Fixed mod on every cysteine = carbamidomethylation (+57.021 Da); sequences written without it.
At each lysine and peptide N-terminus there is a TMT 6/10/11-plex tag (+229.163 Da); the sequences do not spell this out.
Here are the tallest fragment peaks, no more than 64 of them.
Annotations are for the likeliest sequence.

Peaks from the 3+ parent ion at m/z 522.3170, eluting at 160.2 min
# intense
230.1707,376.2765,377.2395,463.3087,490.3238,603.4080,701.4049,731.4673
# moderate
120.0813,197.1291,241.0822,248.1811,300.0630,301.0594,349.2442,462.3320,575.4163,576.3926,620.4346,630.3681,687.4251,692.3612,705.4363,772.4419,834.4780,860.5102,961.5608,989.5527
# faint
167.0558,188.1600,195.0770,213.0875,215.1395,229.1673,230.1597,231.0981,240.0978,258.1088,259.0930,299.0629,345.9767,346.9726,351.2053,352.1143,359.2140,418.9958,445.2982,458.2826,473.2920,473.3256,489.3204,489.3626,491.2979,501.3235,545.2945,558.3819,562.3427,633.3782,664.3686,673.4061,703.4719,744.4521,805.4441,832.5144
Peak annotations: 463.3087 = y2; 490.3238 = b2; 603.4080 = b3; 377.2395 = b1; 230.1707 = whole tag; 376.2765 = y1; 731.4673 = b4; 576.3926 = y3; 860.5102 = b5; 241.0822 = EE-H2O internal; 989.5527 = b6; 705.4363 = y4; 349.2442 = a1; 575.4163 = a3; 462.3320 = a2; 834.4780 = y5; 120.0813 = imm. F; 687.4251 = y4-H2O; 961.5608 = a6; 259.0930 = EE internal; 703.4719 = a4; 359.2140 = y7+++; 832.5144 = a5; 258.1088 = QE internal; 445.2982 = y2-H2O; 240.0978 = QE-H2O internal; 558.3819 = y3-H2O; 231.0981 = EE-CO internal
Sequences that fit:
  FLLQEEISK - 99%
Modifications: only the fixed ones
Calculated mass: 1563.9278 Da
Matched intensity: 75%
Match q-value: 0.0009

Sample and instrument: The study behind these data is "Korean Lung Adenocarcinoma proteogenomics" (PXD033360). Biological source: Homo sapiens. Cryo-pulverized tissue lysed in 8 M urea, reduced, alkylated, LysC/trypsin digested, TMT 10-plex labelled, high-pH reversed-phase fractionated (24 fractions), nanoLC C18 50 cm, 180 min gradient, Q Exactive DDA HCD. Recorded for this sample: material: lung tissue; clinical group: never-smoker lung adenocarcinoma without EGFR or ALK alteration; extract: tryptic peptides, high-pH reversed-phase fraction, global proteome; fraction: 12. The enzyme used for digestion was trypsin. The instrument was Q Exactive, and the fragmentation method was HCD.